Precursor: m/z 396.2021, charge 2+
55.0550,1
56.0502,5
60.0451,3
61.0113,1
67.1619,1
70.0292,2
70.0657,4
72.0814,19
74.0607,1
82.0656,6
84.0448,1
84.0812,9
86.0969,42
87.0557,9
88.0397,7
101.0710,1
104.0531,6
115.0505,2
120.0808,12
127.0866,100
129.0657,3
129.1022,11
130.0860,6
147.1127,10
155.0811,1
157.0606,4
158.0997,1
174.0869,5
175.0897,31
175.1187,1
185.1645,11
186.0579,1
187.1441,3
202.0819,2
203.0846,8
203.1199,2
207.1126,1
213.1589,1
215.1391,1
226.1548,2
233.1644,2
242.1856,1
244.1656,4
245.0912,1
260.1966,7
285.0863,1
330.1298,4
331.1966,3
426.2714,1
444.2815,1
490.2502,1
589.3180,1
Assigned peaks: 147.1127 y1; 260.1966 y2; 490.2502 y4; 589.3180 y5; 203.0846 b2; 129.1022 y1-H2O; 130.0860 y1-NH3; 242.1856 y2-H2O; 175.0897 a2; 330.1298 internal VDD; 72.0814 imm. V; 84.0812 imm. K-NH3; 86.0969 imm. L/I; 88.0397 imm. D; 104.0531 imm. M
Call: AMVDDLK [95%]
Modified residues: none
Matched intensity: 44%
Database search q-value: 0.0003
Protein: Alanine--tRNA ligase (alaS, A0A0B6ATM3)
Organism: Priestia megaterium
Neutral mass: 790.390 Da

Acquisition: The origin of the sample is Priestia megaterium NBRC 15308 = ATCC 14581. Sample conditions: strain: NBRC 15308 (ATCC 14581). Cleavage enzyme: trypsin. What were the spectra measured on? Q Exactive.